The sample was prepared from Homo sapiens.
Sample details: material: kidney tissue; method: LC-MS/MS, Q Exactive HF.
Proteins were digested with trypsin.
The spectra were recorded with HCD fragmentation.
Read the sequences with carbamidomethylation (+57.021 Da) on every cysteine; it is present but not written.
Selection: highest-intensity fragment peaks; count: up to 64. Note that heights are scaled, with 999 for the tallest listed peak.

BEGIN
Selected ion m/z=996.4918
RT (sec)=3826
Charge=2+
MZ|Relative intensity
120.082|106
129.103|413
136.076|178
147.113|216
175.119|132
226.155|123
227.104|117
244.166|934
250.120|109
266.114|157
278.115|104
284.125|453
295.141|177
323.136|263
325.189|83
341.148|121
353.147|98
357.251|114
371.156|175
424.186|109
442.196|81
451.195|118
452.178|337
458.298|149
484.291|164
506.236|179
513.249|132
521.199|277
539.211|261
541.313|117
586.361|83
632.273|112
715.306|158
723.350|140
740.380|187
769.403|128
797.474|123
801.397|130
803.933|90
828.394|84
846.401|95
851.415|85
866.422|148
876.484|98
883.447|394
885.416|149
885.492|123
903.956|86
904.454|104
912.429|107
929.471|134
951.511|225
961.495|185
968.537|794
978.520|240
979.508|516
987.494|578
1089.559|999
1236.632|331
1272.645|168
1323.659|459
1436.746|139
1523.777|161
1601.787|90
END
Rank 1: Q[+0.9840]GPGQSLSFPENYQTLPK
Match confidence: tentative
Other contenders: QGPGQ[+0.9840]SLSFPENYQTLPK [tentative]
The fragments leave the site open.
Protein: Pleckstrin homology domain-containing family A member 7 (PLEKHA7, Q6IQ23) | Position in protein: 458-475 | Protein's organism: Homo sapiens | Observed mass: 1990.969 Da
Interpreted peaks (top candidate): 120.082 is F immonium; 129.103 is y1-H2O; 136.076 is Y immonium; 147.113 is y1; 226.155 is y2-H2O; 227.104 is PE internal; 244.166 is y2; 250.120 is NY-CO internal; 266.114 is b3-H2O; 278.115 is NY internal; 284.125 is b3; 323.136 is b4-H2O; 341.148 is b4; 357.251 is y3; 451.195 is b5-H2O; 452.178 is b5-NH3; 458.298 is y4; 539.211 is b6-NH3; 586.361 is y5; 632.273 is PENYQ internal; 885.416 is b9-H2O; 987.494 is parent-H2O 2+; 1089.559 is y9; 1236.632 is y10; 1323.659 is y11; 1436.746 is y12; 1523.777 is y13